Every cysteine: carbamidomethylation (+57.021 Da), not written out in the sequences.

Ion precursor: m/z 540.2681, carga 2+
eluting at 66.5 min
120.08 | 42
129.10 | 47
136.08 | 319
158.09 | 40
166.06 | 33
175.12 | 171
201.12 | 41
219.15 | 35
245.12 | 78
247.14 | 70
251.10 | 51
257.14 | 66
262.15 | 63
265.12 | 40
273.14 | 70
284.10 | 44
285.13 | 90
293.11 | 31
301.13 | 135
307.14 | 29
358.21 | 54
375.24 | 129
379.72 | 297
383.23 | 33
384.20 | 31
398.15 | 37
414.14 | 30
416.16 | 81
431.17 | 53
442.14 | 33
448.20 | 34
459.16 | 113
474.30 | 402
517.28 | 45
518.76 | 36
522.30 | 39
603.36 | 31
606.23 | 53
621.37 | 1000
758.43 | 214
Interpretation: [Carbamyl]-DYHFVISR, 99%
Modified residues: carbamylation on the N-terminus
Calculated monoisotopic mass: 1078.5196 Da
Error: +1.9 ppm
Intensity explained: 86%
From protein: Disks large homolog 2 (DLG2, Q15700)
Location: 725-732
Species: Homo sapiens
Observed mass: 1078.522 Da
Annotation: imm F (120.08); imm Y (136.08); y_1-NH3 (158.09); y_1 (175.12); internal IS (201.12); internal FV-CO (219.15); y_2-NH3 (245.12); internal FV (247.14); internal HF-CO (257.14); y_2 (262.15); internal YH-CO (273.14); internal HF (285.13); internal YH (301.13); y_3-NH3 (358.21); y_3 (375.24); y_6++ (379.72); internal HFV (384.20); a_3 (431.17); internal YHF (448.20); b_3 (459.16); y_4 (474.30); y_5-H2O (603.36); b_4 (606.23); y_5 (621.37); y_6 (758.43)

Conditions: The sample material stems from Homo sapiens. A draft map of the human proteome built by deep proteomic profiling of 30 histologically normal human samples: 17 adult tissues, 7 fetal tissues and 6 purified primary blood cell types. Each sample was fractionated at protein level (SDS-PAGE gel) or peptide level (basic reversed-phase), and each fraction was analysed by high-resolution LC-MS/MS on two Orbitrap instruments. Proteolysis: trypsin. Fragmentation was done with HCD.